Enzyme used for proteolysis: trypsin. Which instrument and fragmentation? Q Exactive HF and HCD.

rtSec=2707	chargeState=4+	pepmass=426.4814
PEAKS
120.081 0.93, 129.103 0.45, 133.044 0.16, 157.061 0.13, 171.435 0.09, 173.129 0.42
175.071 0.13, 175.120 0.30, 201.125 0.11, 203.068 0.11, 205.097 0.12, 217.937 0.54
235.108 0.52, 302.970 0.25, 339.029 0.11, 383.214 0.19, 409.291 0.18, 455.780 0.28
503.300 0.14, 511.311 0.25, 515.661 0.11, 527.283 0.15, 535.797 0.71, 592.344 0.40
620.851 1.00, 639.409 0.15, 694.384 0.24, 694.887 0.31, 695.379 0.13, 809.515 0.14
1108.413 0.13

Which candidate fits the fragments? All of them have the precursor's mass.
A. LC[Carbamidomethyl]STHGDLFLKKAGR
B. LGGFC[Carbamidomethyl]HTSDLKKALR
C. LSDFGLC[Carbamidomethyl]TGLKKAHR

Final answer: C, LSDFGLC[Carbamidomethyl]TGLKKAHR.

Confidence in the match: firm, 99%
Ion assignments:
y11++: 620.851
Imm-F: 120.081
y9++: 535.797
a2: 173.129
y10++: 592.344
y12++ M+1: 694.887
y1: 175.120
y8++: 455.780
y4: 511.311
y12++: 694.384
y3: 383.214
Imm-C(cam): 133.044
y9-NH3++: 527.283
y5: 639.409
y7: 809.515
internal-SD-CO: 175.071
internal-FG: 205.097
internal-SD: 203.068
b2: 201.125